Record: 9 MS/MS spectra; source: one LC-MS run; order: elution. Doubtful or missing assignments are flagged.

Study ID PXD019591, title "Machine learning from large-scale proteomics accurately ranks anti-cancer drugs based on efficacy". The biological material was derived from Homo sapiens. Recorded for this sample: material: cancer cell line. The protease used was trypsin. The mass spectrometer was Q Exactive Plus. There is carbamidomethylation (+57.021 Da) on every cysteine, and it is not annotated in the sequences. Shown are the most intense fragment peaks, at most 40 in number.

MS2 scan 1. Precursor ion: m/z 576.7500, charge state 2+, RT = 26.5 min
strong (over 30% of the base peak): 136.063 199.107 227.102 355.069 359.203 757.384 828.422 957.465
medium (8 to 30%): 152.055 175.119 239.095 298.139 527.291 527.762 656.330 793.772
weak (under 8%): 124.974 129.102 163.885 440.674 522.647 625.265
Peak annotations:
y1	175.119
y3	359.203
y5	625.265
b2	227.102
b3	298.139
y5-H3PO4	527.291
y6-H3PO4	656.330
y7-H3PO4	757.384
y8-H3PO4	828.422
y9-H3PO4	957.465
a2	199.107
prec-H3PO4++	527.762
Interpretation: PEATEVS[+79.9663]PSR
Probability correct: 98%
Mods: phosphorylation on S7; Error: -0.5 ppm; Bond coverage: 5 of 9; Source protein: Plakophilin-3 (PKP3, Q9Y446); Organism: Homo sapiens

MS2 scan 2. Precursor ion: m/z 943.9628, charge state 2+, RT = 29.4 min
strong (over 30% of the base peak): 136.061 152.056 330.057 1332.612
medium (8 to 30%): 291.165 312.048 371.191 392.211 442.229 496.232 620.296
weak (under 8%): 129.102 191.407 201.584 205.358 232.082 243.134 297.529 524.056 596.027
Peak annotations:
y3	291.165
y4	392.211
y6	620.296
y12	1332.612
b2	243.134
b3	371.191
b4	442.229
y1-H2O	129.102
Interpretation: LQ[+0.9840]QALAEQQQQNNTSGK
Probability correct: 85%
Mods: deamidation on Q2; Error: -1.0 ppm; Bond coverage: 7 of 16; Source protein: Mediator of RNA polymerase II transcription subunit 31 (MED31, Q9Y3C7); Organism: Homo sapiens

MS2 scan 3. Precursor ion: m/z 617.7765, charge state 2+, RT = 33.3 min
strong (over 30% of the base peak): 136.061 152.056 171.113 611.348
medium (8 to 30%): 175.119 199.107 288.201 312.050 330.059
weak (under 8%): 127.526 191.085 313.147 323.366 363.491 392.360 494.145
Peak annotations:
y1	175.119
y2	288.201
y5	611.348
b2	199.107
b4	313.147
a2	171.113
Interpretation: PTGGGSS[+79.9663]PPEIR
Probability correct: 70%
Alternative assignments: PTGGGS[+79.9663]SPPEIR (15%)
Source protein: Non-receptor tyrosine-protein kinase TNK1 (TNK1, Q13470); Organism: Homo sapiens

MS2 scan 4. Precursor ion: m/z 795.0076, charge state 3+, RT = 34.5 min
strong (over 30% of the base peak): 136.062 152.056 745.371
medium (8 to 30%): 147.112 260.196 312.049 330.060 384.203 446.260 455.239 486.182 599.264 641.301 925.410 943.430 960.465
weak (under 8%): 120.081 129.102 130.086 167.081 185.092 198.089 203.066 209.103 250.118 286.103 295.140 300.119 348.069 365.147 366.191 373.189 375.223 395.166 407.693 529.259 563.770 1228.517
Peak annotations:
y1	147.112
y2	260.196
y3	375.223
y4	446.260
y7	745.371
y7++	373.189
y9	960.465
y10++	529.259
b3	384.203
b4	455.239
b6	641.301
b9	943.430
y1-H2O	129.102
y1-NH3	130.086
y11-H3PO4++	563.770
b3-H2O	366.191
b9-H2O	925.410
b12-H3PO4	1228.517
internal-PS-H2O	167.081
internal-PS	185.092
internal-DS	203.066
internal-HA	209.103
internal-PSD	300.119
internal-HAAD	395.166
internal-PSDAD	486.182
internal-PSDADI	599.264
imm. F	120.081
Interpretation: FVHAADSSQSES[+79.9663]PSQPSDADIK
Probability correct: 90%
Mods: phosphorylation on S12; Error: -0.1 ppm; Bond coverage: 11 of 21; Source protein: Nuclear factor 1 A-type (NFIA, Q12857); Organism: Homo sapiens

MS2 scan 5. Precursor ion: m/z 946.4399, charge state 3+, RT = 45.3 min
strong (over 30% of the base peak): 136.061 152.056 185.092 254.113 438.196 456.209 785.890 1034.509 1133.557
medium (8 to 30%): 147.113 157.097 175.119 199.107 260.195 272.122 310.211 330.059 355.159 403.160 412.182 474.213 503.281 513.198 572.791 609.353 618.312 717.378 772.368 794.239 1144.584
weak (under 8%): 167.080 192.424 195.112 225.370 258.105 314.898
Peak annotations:
y1	147.113
y2	260.195
y4	503.281
y5	618.312
y6	717.378
y10	1144.584
y10++	572.791
b2	185.092
b3	272.122
b5	474.213
y20-H3PO4++	1034.509
y22-H3PO4++	1133.557
b2-H2O	167.080
b3-H2O	254.113
b4-H2O	355.159
b5-H2O	456.209
a2	157.097
internal-TP	199.107
internal-PLV	310.211
Interpretation: PSSTTPTPLVSETGGNS[+79.9663]PSDKVDNELK
Probability correct: 60%
Alternative assignments: PSSTTPTPLVS[+79.9663]ETGGNSPSDKVDNELK (20%); PSSTTPTPLVSET[+79.9663]GGNSPSDKVDNELK (10%)
Source protein: Glutamine and serine-rich protein 1 (QSER1, Q2KHR3); Organism: Homo sapiens

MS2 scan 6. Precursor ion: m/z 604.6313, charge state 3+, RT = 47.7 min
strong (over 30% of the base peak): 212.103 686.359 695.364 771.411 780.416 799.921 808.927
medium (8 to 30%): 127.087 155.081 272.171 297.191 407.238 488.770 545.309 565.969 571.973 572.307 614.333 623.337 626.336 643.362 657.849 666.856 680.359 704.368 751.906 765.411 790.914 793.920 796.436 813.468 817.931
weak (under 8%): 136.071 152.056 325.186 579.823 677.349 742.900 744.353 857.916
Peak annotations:
y2	272.171
y6	643.362
y8	813.468
y8++	407.238
y9++	488.770
y10++	545.309
y14++	744.353
y17++	857.916
b2	155.081
b3	212.103
b4	325.186
y6-NH3	626.336
y8-NH3	796.436
y11-H3PO4++	579.823
y12-H3PO4++	623.337
y13-H3PO4++	666.856
y14-H3PO4++	695.364
y15-H3PO4++	751.906
y16-H3PO4++	780.416
y17-H3PO4++	808.927
a2	127.087
a4	297.191
prec-H3PO4+++	571.973
prec-H3PO4+++ 13C	572.307
Interpretation: PGGLGSSS[+79.9663]LYGLGASRPR
Probability correct: 85%
Alternative assignments: PGGLGSS[+79.9663]SLYGLGASRPR (10%)
Mods: phosphorylation on S8; Error: -0.4 ppm; Bond coverage: 9 of 17; Source protein: Keratin, type II cytoskeletal 7 (KRT7, P08729); Organism: Homo sapiens

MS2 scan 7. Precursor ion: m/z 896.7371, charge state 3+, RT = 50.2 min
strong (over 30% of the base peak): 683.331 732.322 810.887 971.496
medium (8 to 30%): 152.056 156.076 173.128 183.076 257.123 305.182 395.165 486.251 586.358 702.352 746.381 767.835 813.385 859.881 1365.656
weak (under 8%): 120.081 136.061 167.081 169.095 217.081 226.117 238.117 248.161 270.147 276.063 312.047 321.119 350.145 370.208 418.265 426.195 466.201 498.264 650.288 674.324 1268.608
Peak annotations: none made
Interpretation: unknown

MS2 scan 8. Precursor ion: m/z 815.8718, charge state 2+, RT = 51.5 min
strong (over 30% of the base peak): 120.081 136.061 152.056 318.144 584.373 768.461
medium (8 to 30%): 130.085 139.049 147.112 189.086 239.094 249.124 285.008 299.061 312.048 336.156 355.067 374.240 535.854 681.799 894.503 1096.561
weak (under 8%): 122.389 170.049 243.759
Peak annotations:
y1	147.112
y4	374.240
y6	584.373
y8	768.461
b2	189.086
b3	336.156
y1-NH3	130.085
y10-H3PO4	894.503
y12-H3PO4	1096.561
b3-H2O	318.144
internal-FT	249.124
imm. F	120.081
Interpretation: TSFTSDGS[+79.9663]PSPLGGIK
Probability correct: 90%
Mods: phosphorylation on S8; Error: +0.2 ppm; Bond coverage: 6 of 15; Source protein: 5'-3' exoribonuclease 2 (XRN2, Q9H0D6); Organism: Homo sapiens

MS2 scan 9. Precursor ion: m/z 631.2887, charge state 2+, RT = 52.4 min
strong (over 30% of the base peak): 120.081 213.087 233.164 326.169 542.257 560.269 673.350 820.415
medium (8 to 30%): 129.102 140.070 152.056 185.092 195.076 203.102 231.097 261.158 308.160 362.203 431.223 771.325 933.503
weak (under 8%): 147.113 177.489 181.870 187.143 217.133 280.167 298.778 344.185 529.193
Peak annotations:
y1	147.113
y2	261.158
y3	362.203
y4	529.193
y6	771.325
b2	231.097
b3	344.185
y1-H2O	129.102
y4-H3PO4	431.223
y5-H3PO4	560.269
y6-H3PO4	673.350
y7-H3PO4	820.415
y8-H3PO4	933.503
b2-H2O	213.087
b3-H2O	326.169
a2	203.102
imm. F	120.081
Interpretation: ETLFLES[+79.9663]TNK
Probability correct: 99%
Mods: phosphorylation on S7; Error: -0.8 ppm; Bond coverage: 7 of 9